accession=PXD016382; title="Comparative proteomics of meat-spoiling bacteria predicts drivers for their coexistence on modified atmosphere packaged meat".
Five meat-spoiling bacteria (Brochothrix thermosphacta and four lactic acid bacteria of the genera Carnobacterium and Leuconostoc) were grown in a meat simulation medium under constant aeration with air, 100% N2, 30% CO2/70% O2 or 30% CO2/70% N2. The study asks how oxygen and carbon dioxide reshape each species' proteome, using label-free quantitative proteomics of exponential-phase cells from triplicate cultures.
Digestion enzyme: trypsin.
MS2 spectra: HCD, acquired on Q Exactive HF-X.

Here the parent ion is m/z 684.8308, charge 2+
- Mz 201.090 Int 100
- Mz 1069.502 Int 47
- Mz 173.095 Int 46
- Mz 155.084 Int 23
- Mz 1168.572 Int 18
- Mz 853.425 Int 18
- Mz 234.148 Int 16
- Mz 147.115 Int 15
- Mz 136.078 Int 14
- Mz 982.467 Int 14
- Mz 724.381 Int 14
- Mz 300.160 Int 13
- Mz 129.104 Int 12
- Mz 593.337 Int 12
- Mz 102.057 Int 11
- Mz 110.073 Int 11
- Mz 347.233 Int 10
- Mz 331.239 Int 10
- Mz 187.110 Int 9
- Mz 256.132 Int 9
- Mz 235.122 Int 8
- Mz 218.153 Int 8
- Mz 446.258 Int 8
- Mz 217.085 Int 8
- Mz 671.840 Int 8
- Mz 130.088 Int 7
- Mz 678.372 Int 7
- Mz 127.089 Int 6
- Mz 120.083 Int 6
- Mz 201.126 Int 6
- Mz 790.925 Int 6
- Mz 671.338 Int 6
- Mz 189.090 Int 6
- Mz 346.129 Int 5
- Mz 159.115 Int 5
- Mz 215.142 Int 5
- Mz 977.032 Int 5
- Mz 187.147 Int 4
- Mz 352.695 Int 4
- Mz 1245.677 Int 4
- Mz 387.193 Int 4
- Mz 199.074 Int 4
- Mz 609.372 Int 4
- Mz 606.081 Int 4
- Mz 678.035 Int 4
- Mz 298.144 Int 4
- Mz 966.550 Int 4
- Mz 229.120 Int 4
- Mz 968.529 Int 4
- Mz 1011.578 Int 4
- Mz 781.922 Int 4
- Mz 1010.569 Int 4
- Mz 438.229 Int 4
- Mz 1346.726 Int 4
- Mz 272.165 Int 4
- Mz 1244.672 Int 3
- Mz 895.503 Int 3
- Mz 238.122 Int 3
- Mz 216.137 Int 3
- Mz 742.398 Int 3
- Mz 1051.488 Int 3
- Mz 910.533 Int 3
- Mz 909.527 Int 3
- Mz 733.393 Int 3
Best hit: AEVSEEMFDLAK - 99%
Bonds covered: 9 of 11 | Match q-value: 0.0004 | Observed mass: 1367.647 Da | Order not fixed by the main ion series: A1-E2, F8-D9
Peak assignments:
102.057: imm(E)
120.083: imm(F)
129.104: y1-H2O
130.088: y1-NH3
147.115: y1
159.115: int. VS-CO
173.095: a2
187.110: int. VS
189.090: int. SE-CO
199.074: int. SE-H2O
201.090: b2
201.126: y2-NH3
217.085: int. SE
218.153: y2
229.120: int. EV
272.165: a3
300.160: b3
331.239: y3
346.129: int. SEE
387.193: b4
593.337: y5
724.381: y6
853.425: y7
982.467: y8
1051.488: y9-H2O
1069.502: y9
1168.572: y10